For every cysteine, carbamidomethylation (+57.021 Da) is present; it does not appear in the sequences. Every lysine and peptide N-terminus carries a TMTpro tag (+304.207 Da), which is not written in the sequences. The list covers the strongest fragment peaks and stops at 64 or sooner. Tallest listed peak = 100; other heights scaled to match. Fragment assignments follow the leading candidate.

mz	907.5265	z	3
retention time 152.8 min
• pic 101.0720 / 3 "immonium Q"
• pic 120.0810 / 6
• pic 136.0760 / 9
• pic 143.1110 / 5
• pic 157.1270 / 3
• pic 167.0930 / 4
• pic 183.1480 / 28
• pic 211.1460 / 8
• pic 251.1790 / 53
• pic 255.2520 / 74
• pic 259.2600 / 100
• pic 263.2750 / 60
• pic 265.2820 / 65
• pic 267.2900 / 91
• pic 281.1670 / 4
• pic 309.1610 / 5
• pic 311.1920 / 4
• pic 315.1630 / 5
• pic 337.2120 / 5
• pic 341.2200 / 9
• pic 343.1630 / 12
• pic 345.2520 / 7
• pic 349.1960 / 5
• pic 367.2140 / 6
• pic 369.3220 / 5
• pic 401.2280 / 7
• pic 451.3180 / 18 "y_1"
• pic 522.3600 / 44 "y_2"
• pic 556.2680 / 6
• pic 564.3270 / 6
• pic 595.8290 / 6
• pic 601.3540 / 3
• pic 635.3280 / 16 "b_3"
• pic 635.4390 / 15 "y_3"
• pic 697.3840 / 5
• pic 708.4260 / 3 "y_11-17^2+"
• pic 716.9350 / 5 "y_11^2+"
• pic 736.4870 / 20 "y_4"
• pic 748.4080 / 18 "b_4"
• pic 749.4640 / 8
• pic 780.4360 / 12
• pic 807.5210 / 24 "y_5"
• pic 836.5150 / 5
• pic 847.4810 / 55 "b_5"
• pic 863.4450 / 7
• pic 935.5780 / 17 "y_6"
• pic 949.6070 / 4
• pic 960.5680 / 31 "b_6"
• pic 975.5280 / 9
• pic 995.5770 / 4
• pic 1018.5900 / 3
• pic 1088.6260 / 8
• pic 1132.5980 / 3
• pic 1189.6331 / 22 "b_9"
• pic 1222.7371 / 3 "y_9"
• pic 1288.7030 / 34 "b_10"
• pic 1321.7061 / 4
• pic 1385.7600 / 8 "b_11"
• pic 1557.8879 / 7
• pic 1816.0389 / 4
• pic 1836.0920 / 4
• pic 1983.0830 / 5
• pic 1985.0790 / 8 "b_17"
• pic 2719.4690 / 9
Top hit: SQDLVLGGDVPISSIQATIAK
Estimated confidence: 99%
Modified residues: only the fixed ones | Formula: C108[13C]14H208N26[15N]4O38 | Monoisotopic mass: 2719.5617 Da | Precursor mass error: -1.5 ppm | Backbone bonds with an ion: 14 of 20 | Cleavage: one end was not made by the enzyme

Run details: The sample is from Cricetulus griseus. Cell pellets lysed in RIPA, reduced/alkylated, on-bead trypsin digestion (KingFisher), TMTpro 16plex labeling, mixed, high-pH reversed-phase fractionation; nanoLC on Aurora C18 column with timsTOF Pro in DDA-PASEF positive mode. Sample conditions: run type: fraction series; strain: CHO-K1 GS; material: cells; extract: tryptic peptides, high pH reversed-phase fraction; fraction: fraction 3. Proteolysis was carried out with trypsin. The mass spectrometer was timsTOF Pro.